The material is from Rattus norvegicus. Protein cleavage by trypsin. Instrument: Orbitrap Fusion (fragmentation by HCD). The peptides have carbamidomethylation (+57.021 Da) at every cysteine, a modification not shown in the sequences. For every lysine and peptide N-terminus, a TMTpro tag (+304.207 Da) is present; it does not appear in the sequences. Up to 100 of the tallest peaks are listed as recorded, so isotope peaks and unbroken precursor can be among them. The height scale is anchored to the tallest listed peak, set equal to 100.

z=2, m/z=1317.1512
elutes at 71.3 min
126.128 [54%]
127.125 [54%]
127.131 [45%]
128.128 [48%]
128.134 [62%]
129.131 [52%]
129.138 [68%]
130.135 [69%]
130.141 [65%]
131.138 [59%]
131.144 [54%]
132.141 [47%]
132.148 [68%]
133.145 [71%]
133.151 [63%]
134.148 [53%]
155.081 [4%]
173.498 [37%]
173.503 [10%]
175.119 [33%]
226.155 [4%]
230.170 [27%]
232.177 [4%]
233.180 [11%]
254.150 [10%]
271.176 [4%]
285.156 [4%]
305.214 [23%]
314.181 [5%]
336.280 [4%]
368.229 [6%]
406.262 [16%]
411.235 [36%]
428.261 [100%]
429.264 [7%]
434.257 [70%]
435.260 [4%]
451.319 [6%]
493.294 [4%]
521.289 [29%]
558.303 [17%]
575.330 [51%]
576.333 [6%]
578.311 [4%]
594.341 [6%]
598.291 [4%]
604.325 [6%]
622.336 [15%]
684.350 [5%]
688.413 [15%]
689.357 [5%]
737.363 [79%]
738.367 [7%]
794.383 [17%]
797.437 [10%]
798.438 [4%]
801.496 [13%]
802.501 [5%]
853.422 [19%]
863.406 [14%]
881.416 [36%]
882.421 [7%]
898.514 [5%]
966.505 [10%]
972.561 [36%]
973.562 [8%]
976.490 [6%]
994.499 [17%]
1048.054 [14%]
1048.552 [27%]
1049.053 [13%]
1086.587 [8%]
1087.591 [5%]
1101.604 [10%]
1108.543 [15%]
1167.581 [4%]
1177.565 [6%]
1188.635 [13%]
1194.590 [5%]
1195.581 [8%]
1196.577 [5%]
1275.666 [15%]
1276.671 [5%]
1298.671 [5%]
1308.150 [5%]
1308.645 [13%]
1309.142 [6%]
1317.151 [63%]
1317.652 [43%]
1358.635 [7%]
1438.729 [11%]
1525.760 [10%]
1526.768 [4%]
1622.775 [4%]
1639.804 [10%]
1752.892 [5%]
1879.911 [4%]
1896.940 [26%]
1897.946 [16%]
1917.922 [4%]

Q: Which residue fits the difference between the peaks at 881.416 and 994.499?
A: The spacing comes out at 113.083. That corresponds to leucine or isoleucine (L/I), residue mass 113.084.

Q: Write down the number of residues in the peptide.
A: It has 22 residues.

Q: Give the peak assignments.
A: y1 = 175.119 | y4 = 428.261 | y5 = 575.330 | y6 = 688.413 | y7 = 801.496 | y9 = 972.561 | y10 = 1101.604 | y11 = 1188.635 | y12 = 1275.666 | y13 = 1438.729 | y14 = 1525.760 | y15 = 1639.804 | y16 = 1752.892 | y18 = 1896.940 | b1 = 434.257 | b2 = 521.289 | b3 = 622.336 | b4 = 737.363 | b5 = 794.383 | b6 = 881.416 | b7 = 994.499 | b8 = 1108.543 | b9 = 1195.581 | b10 = 1358.635 | y3-NH3 = 314.181 | y4-NH3 = 411.235 | y5-NH3 = 558.303 | y8-NH3 = 898.514 | y15-NH3 = 1622.775 | y18-NH3 = 1879.911 | b3-H2O = 604.325 | b6-H2O = 863.406 | b7-H2O = 976.490 | b9-H2O = 1177.565 | a1 = 406.262 | a2 = 493.294 | a3 = 594.341 | a6 = 853.422 | a7 = 966.505 | a9 = 1167.581 | p-H2O++ = 1308.150 | p-NH3++ = 1308.645 | p++ = 1317.151 | internal PG = 155.081 | internal PGV = 254.150 | internal GNL = 285.156 | cleaved tag = 305.214 | tag reporter = 126.128 | tag reporter = 127.125 | tag reporter = 127.131 | tag reporter = 128.128 | tag reporter = 128.134 | tag reporter = 129.131 | tag reporter = 129.138 | tag reporter = 130.135 | tag reporter = 130.141 | tag reporter = 131.138 | tag reporter = 131.144 | tag reporter = 132.141 | tag reporter = 132.148 | tag reporter = 133.145 | tag reporter = 133.151 | tag reporter = 134.148 | y4 13C = 429.264 | b1 13C = 435.260 | y5 13C = 576.333 | b4 13C = 738.367 | y7 13C = 802.501 | b6 13C = 882.421 | y9 13C = 973.562 | b9 13C = 1196.577 | y12 13C = 1276.671 | p-NH3++ 13C = 1309.142 | p++ 13C = 1317.652 | y14 13C = 1526.768 | y18 13C = 1897.946

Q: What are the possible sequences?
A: ESTDGSINSYSSEGNLIFPGVR, high, 99%

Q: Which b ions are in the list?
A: b1, b2, b3, b4, b5, b6, b7, b8, b9 and b10.